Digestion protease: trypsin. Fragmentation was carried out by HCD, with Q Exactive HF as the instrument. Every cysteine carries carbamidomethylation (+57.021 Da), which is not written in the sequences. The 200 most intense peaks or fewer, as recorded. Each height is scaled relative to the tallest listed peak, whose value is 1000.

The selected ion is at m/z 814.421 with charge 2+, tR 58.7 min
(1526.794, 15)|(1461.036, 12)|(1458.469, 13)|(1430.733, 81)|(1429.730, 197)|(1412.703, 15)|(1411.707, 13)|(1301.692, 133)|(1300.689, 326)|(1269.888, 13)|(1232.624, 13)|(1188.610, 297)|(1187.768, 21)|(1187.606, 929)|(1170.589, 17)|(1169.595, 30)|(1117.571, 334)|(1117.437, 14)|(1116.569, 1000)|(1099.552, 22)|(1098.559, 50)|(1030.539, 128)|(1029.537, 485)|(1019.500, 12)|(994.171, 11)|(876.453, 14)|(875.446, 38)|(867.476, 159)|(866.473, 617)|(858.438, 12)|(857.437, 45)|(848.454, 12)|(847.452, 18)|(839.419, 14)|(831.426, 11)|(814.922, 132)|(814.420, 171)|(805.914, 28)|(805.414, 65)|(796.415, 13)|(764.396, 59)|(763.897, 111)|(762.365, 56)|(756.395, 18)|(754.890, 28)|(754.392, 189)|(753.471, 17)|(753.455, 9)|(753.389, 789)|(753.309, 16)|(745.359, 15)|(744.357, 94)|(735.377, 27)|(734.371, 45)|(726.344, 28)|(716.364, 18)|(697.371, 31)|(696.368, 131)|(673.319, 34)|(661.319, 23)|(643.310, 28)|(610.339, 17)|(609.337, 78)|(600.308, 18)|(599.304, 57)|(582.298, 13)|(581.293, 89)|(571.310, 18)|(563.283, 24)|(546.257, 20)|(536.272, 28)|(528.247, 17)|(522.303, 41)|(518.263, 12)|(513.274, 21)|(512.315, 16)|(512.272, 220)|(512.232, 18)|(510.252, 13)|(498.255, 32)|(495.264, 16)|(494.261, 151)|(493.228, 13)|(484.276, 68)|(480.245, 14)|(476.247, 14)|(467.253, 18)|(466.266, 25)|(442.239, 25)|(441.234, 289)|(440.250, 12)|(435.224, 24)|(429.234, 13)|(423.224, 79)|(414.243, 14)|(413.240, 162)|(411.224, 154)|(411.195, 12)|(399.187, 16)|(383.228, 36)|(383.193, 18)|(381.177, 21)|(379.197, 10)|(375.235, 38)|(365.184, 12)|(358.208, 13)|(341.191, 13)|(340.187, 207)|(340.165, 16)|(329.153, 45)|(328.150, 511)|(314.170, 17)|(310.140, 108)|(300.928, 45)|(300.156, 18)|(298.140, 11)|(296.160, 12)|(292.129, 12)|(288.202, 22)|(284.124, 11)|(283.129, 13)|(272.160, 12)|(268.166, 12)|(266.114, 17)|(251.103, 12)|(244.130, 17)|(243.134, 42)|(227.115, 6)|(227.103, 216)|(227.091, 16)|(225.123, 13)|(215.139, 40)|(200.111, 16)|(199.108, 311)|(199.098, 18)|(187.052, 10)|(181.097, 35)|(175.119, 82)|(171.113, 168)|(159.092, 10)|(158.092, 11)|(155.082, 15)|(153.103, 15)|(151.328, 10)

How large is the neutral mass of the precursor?
A neutral mass of 1626.827 Da follows from (m/z − 1.00728) × 2.

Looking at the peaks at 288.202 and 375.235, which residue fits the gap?
The step is 87.033; serine (S) has residue mass 87.032 and matches it.

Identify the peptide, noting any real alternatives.
TPELASYLGSSFSLR, very high, 99%

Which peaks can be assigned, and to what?
1116.569 is y10 | 1187.606 is y11 | 753.389 is y7 | 866.473 is y8 | 328.150 is b3 | 1029.537 is y9 | 1117.571 is y10 13C | 1300.689 is y12 | 199.108 is b2 | 1188.610 is y11 13C | 441.234 is b4 | 512.272 is b5 | 227.103 is internal PE | 340.187 is internal PEL | 1429.730 is y13 | 754.392 is y7 13C | 814.420 is p^2 | 171.113 is a2 | 413.240 is a4 | 867.476 is y8 13C | 411.224 is internal PELA | 494.261 is b5-H2O | 1301.692 is y12 13C | 814.922 is p^2 13C | 696.368 is y6 | 1030.539 is y9 13C | 763.897 is y14^2 | 310.140 is b3-H2O | 744.357 is b7-H2O | 581.293 is b6-H2O | 175.119 is y1 | 1430.733 is y13 13C | 423.224 is b4-H2O | 609.337 is y5 | 484.276 is a5 | 805.414 is p-H2O^2 | 764.396 is y14^2 13C | 599.304 is b6 | 762.365 is b7 | 1098.559 is y10-H2O | 857.437 is b8-H2O | 329.153 is b3 13C | 734.371 is a7 | 243.134 is internal EL | 522.303 is y4 | 215.139 is internal EL-CO | 875.446 is b8 | 375.235 is y3 | 181.097 is b2-H2O | 498.255 is internal PELAS | 697.371 is y6 13C | 1169.595 is y11-H2O | 805.914 is p-H2O^2 13C | 735.377 is a7 13C | 442.239 is b4 13C | 435.224 is internal LASY | 661.319 is internal PELASY | 288.202 is y2 | 513.274 is b5 13C | 847.452 is a8 | 300.156 is a3 | 571.310 is a6 | 600.308 is b6 13C | 610.339 is y5 13C | 1170.589 is y11-H2O 13C | 314.170 is internal ELA | 495.264 is b5-H2O 13C | 200.111 is b2 13C | 1526.794 is y14 | 745.359 is b7-H2O 13C | 1412.703 is y13-NH3 | 414.243 is a4 13C | 876.453 is b8 13C | 582.298 is b6-H2O 13C | 358.208 is y3-NH3 | 341.191 is internal PEL 13C | 225.123 is internal EL-H2O | 251.103 is internal SY | 296.160 is internal ELA-H2O | 272.160 is internal LAS | 1019.500 is b10 | 858.438 is b8-H2O 13C | 848.454 is a8 13C | 158.092 is y1-NH3